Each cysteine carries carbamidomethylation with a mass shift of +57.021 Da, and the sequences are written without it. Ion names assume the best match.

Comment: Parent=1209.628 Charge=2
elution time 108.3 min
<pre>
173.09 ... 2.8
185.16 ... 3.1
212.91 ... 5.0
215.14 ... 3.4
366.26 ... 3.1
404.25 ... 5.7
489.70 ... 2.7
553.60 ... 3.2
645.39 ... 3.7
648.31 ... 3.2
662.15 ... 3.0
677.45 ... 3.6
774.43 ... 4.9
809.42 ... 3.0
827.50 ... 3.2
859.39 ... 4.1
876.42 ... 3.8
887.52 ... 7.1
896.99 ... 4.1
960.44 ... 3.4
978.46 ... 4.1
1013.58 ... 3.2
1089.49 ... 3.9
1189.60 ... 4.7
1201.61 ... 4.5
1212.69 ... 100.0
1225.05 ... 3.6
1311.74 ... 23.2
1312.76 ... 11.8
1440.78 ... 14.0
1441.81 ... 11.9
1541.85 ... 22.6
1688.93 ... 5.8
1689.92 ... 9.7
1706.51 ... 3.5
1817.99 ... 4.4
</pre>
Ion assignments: 404.25 -> y(4); 645.39 -> y(6); 774.43 -> y(7); 887.52 -> y(8); 1212.69 -> y(11); 1311.74 -> y(12); 1440.78 -> y(13); 1541.85 -> y(14); 1688.93 -> y(15); 876.42 -> b(8); 859.39 -> b(8)-NH3; 960.44 -> b(9)-NH3; 1089.49 -> b(10)-NH3
Candidates, best first:
1. LDLGSNEFTEVPEVLEQLSGLK as its M+1 isotope (prob. 90%)
Modified residues: none | Intensity explained: 66% | Bond coverage: 9 of 21 | From protein: Erbin (ERBIN, Q96RT1) | Residues: 189-210 | Protein's organism: Homo sapiens | Stretches of unproven order: L1-E7, P12-V14, Q17-L18, S19-K22

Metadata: Organism(s): Homo sapiens. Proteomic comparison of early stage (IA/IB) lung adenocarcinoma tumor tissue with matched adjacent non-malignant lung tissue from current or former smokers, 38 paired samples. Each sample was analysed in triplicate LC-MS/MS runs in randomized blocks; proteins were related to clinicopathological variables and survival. Recorded for this sample: material: lung tissue; clinical group: lung adenocarcinoma tumor; method: nanoLC-MS/MS, Q Exactive Plus, data-dependent, label-free. Protease used: trypsin. Fragmentation was done with HCD.